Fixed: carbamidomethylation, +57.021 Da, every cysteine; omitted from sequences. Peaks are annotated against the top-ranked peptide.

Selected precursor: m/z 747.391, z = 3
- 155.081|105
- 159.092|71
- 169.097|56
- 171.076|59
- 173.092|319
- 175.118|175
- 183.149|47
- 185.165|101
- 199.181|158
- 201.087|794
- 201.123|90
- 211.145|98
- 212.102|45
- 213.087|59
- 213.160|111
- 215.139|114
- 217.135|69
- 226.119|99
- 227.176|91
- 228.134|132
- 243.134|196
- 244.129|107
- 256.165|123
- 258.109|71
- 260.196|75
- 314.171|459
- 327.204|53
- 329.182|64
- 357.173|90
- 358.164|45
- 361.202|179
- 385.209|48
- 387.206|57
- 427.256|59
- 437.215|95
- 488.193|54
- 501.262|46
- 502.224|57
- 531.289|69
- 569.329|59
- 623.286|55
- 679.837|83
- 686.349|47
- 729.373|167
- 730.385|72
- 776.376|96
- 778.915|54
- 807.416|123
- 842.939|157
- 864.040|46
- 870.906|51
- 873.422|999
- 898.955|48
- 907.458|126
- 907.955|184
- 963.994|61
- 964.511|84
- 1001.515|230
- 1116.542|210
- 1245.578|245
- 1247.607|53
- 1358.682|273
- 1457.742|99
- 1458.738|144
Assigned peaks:
y1+ +R: 175.118
y2+ +W: 361.202
y7+: 776.376
y8+ +P: 873.422
y8++: 437.215
y9+ +K: 1001.515
y9++: 501.262
y10+ +D: 1116.542
y11+ +E: 1245.578
y12+ +L: 1358.682
y12++: 679.837
y13+ +V: 1457.742
y13++: 729.373
y14++ +V: 778.915
y15++ +G: 807.416
y16++ +A: 842.939
y17++ +E: 907.458
y18++ +L: 963.994
b2+ +AE: 201.087
b3+ +L: 314.171
b4+ +L: 427.256
y17-NH3++: 898.955
a2+: 173.092
PG internal: 155.081
VL-CO internal: 185.165
LL-CO internal: 199.181
PGG internal: 212.102
VL internal: 213.160
EL-CO internal: 215.139
LL internal: 227.176
AGV internal: 228.134
EL internal: 243.134
DK internal: 244.129
GVV internal: 256.165
EAG internal: 258.109
AGVV internal: 327.204
Imm-W: 159.092
y17++ isotope: 907.955
y13+ isotope: 1458.738
Best hit: AELLEAGVVLEDKPGGATEWR (prob. 99%)
Modifications: none; Monoisotopic mass: 2239.1485 Da; Share of listed intensity explained: 81%; Backbone bonds with an ion: 15 of 20; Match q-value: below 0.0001; Organism: Cupriavidus metallidurans; Precursor neutral mass: 2239.151 Da

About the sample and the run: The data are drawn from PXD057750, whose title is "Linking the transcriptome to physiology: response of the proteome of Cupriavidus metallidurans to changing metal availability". Source organism: Cupriavidus metallidurans CH34. Conditions of this sample: medium: Tris-buffered mineral salt medium with sodium gluconate. Proteins were digested with trypsin. The spectra come from Orbitrap Exploris 480, and fragmentation was by HCD.